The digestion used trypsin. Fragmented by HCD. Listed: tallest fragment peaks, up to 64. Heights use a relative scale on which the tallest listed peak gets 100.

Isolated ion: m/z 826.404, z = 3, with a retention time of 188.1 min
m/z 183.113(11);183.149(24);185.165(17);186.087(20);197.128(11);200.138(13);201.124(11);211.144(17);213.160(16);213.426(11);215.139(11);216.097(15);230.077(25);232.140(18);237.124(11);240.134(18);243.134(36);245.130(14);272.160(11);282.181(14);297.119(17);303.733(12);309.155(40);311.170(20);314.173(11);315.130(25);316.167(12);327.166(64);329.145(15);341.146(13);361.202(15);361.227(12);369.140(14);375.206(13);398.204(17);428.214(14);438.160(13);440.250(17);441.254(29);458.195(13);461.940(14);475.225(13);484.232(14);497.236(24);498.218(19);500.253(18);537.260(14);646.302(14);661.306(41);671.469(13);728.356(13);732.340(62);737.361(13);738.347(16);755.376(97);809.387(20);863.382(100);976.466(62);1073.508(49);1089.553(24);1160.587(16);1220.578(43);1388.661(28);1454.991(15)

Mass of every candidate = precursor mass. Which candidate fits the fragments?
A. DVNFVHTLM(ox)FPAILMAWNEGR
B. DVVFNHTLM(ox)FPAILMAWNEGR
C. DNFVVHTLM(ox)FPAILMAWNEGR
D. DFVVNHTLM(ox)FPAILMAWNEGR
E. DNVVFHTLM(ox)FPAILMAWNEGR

E, namely DNVVFHTLM(ox)FPAILMAWNEGR.

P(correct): 0.90
Explained peaks: 232.140 y2, 475.225 y4, 661.306 y5, 732.340 y6, 863.382 y7, 976.466 y8, 1089.553 y9, 1160.587 y10, 230.077 b2, 329.145 b3, 428.214 b4, 1073.508 b9, 537.260 b9 2+, 1220.578 b10, 1388.661 b12, 458.195 y4-NH3, 282.181 internal-PAI, 316.167 internal-FPA